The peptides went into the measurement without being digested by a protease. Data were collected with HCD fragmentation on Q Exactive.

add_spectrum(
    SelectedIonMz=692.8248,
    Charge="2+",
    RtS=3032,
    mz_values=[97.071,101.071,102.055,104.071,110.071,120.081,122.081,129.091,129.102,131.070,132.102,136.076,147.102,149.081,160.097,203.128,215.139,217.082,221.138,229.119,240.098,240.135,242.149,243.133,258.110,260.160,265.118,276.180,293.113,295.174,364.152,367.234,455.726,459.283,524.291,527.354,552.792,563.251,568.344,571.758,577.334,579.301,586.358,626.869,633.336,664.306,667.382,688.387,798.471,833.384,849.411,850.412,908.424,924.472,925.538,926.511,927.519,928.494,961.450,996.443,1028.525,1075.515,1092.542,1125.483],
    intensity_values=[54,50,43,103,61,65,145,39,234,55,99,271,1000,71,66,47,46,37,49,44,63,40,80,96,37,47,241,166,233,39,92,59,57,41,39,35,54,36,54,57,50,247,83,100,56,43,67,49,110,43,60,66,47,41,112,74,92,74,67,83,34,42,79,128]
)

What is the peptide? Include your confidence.
1. YEAIRSEM[Oxidation]EQL (confident)

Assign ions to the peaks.
* 101.071 = immonium Q
* 102.055 = immonium E
* 132.102 = y1
* 136.076 = immonium Y
* 242.149 = y2-H2O
* 243.133 = y2-NH3
* 260.160 = y2
* 265.118 = a2
* 293.113 = b2
* 364.152 = b3
* 563.251 = b9^2
* 633.336 = b5
* 849.411 = b7
* 908.424 = y7
* 996.443 = b8
* 1075.515 = y9-NH3
* 1092.542 = y9
* 1125.483 = b9

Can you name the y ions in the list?
y1, y2, y7 and y9.